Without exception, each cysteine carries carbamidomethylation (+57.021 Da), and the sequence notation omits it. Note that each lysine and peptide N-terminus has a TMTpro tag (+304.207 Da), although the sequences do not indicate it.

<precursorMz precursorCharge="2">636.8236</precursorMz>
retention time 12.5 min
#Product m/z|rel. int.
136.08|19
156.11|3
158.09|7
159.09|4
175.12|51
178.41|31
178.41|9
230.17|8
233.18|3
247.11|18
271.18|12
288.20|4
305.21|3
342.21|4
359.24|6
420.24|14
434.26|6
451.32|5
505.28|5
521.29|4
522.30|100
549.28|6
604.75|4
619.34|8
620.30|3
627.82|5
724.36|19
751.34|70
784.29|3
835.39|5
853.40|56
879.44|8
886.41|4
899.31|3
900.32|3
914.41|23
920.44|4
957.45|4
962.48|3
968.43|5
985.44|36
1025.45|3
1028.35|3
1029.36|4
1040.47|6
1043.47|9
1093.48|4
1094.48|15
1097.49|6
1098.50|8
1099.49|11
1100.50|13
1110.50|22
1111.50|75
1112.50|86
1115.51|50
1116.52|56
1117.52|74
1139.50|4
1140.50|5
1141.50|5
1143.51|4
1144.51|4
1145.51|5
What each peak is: {"175.12": "y1 +R", "288.20": "y2 +L", "359.24": "y3 +A", "522.30": "y4 +Y", "724.36": "y6 +SD", "853.40": "y7 +E", "420.24": "b1 +D", "549.28": "b2 +E", "751.34": "b4 +SD", "914.41": "b5 +Y", "985.44": "b6 +A", "158.09": "y1-NH3", "271.18": "y2-NH3", "342.21": "y3-NH3", "505.28": "y4-NH3", "620.30": "y5-NH3", "835.39": "y7-H2O", "521.29": "a2", "886.41": "a5", "957.45": "a6", "627.82": "prec-H2O²⁺", "136.08": "immonium Y", "305.21": "tag ion"}
First choice: DESDYALR
ID confidence: confident
Elemental formula: C48[13C]7H86N12[15N]2O20
Error: +0.6 ppm
Backbone bonds with an ion: 6 of 7
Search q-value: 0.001
Protein match: Protein SPT2 homolog (SPTY2D1, Q68D10)
Measured neutral mass: 1271.633 Da

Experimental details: Organism(s): Homo sapiens. The sample: strain: HCT116; material: cell lysate; extract: soluble fraction after 48-58 °C heat gradient; multiplexed treatments: water control, O-acetyl-ADP-ribose, ADP-ribose, nicotinamide, NAD, AMP (1 mM each). Proteins were subjected to digestion with trypsin. Recorded with HCD fragmentation (instrument: Orbitrap Fusion Lumos).